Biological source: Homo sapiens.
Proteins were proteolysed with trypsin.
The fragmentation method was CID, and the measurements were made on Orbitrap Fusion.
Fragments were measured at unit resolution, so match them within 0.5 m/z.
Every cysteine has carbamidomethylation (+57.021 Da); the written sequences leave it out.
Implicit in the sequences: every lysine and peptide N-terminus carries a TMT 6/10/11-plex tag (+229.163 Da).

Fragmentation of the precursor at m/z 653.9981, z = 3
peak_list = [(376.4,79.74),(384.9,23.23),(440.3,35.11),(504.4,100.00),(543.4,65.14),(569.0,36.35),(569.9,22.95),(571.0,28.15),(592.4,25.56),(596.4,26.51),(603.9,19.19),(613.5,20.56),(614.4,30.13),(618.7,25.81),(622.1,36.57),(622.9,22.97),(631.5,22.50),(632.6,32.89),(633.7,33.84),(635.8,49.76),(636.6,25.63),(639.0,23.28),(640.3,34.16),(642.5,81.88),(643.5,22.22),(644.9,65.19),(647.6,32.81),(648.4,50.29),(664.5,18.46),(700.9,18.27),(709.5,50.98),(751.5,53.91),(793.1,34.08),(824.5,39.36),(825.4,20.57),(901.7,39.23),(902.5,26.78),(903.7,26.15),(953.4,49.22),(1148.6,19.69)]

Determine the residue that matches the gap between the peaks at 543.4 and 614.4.
The distance between the peaks is 71.0, which fits the residue mass of alanine (A), 71.0.

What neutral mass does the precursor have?
Result 1958.972 Da; calc: (m/z − 1.00728) × 3.

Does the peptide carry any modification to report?
Negative.

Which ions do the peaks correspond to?
y1 376.4; b6^2+ 440.3; y2 504.4; b3 543.4; b8^2+ 569.0; y7-H2O^2+ or b4-H2O 596.4; b4 614.4; precursor-H2O^3+ 648.4; y3 664.5; y9^2+ 709.5; b5 751.5; b11^2+ 793.1; y4 824.5; y4 M+1 825.4; y5 953.4

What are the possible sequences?
LAEAHQQECCQK [99%]

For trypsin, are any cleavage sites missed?
No.

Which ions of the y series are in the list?
y1, y2, y3, y4, y5 and y9.

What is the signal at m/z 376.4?
The ion observed at m/z 376.4 is y1. It represents the last residue (K), charge 1+.

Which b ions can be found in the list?
b3, b4, b5, b6, b8 and b11.